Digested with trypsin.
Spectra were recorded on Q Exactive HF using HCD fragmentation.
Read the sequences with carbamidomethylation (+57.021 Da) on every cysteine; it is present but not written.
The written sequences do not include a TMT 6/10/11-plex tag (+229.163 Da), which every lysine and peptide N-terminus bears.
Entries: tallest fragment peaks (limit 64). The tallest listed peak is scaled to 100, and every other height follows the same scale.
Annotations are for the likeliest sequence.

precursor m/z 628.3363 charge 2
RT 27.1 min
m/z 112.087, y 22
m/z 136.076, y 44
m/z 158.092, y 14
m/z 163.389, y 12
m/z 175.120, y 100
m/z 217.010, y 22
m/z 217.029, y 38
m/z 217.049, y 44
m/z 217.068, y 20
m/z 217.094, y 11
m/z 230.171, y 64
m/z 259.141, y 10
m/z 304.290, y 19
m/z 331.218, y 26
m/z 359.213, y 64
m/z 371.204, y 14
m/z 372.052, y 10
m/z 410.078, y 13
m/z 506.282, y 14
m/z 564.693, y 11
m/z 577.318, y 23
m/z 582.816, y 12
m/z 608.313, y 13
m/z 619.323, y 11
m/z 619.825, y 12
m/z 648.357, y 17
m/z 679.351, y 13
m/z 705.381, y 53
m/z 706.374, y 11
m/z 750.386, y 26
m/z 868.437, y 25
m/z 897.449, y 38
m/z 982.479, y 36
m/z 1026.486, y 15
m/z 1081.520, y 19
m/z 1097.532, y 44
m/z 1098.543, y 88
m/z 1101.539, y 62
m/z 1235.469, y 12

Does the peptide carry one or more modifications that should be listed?
The answer is no.

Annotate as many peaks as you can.
175.120 [y1]; 230.171 [cleaved tag]; 359.213 [b1]; 705.381 [b5]; 136.076 [immonium Y]; 897.449 [y8]; 982.479 [b7]; 331.218 [a1]; 750.386 [y7]; 868.437 [b6]; 577.318 [b3]; 112.087 [immonium R-NH3]; 648.357 [b4]; 158.092 [y1-NH3]; 506.282 [b2]; 371.204 [y3-NH3]; 679.351 [y6]; 608.313 [y5]; 619.825 [p-NH3^2+]; 619.323 [p-H2O^2+]

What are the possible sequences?
EFAAGYNVR (confidence 99%)

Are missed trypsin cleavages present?
None present.

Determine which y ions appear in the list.
y1, y5, y6, y7 and y8.

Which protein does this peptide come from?
Phospholipid hydroperoxide glutathione peroxidase (Gpx4, P36970), residues 118 to 126.

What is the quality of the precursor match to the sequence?
The m/z calculates to 628.3353, so the error is +1.6 ppm.